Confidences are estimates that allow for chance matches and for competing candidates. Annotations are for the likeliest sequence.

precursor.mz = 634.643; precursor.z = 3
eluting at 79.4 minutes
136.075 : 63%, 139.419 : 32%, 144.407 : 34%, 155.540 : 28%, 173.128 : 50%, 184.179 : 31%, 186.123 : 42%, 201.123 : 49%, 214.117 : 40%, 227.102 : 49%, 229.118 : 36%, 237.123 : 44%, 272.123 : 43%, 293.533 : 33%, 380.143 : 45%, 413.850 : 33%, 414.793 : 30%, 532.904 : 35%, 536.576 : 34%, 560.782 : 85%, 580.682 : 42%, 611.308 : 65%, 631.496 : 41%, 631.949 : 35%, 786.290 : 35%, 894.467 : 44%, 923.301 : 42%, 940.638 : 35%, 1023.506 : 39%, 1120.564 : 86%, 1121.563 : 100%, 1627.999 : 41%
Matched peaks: Imm-Y 136.075, b3-H2O 272.123, internal TYD 380.143, y9^2 560.782, y10^2 611.308, y7 894.467, y8 1023.506, y9 1120.564, y9+i 1121.563
Rank 1: STTYDITPEETVDRFK
Est. probability: 90%
Theoretical neutral mass: 1900.9054 Da | Matched intensity: 40% | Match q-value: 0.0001 | Organism: Sparus aurata | Observed mass: 1900.907 Da

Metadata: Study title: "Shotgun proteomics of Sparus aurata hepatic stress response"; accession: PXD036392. The sample analysed here came from Sparus aurata. Enzyme used for proteolysis: trypsin. Analysis was carried out on Q Exactive.